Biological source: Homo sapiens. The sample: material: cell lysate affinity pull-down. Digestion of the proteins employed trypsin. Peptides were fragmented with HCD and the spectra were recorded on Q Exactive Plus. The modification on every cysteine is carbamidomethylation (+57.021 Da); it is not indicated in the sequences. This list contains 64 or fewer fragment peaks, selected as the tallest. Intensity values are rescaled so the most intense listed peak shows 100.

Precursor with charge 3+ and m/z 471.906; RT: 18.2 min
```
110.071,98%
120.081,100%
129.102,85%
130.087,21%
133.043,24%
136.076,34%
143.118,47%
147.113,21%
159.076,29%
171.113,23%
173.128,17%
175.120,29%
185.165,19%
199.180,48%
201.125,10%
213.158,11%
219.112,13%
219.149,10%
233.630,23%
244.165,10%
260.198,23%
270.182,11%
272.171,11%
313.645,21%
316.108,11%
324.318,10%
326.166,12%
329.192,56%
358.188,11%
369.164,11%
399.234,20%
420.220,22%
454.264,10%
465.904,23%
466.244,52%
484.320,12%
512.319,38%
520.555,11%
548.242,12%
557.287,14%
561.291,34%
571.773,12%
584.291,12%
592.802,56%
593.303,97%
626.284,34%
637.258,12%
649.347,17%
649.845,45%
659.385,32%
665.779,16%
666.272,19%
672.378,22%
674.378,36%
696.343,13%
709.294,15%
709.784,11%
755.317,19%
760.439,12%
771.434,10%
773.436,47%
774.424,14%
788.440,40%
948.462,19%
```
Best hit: RLEIFECHGPR - 99%
Modified residues: only the fixed ones; Elemental formula: C61H96N20O17S; Calculated mass: 1412.6983 Da; Intensity explained: 40%; Cleavages seen: 8 of 10; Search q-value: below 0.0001; Protein match: Zinc finger protein 106 (ZNF106, Q9H2Y7); Location: 1647-1657; Measured neutral mass: 1412.696 Da; Stretches of unproven order: R1-E3
Ion assignments: 175.120 = y1; 272.171 = y2; 329.192 = y3; 466.244 = y4; 233.630 = y4(2+); 626.284 = y5; 313.645 = y5(2+); 755.317 = y6; 399.234 = b3; 512.319 = b4; 659.385 = b5; 788.440 = b6; 948.462 = b7; 571.773 = b9(2+); 369.164 = y6-18(2+); 484.320 = a4; 760.439 = a6; 465.904 = p-18(3+); 110.071 = imm H; 120.081 = imm F; 133.043 = imm C(cam)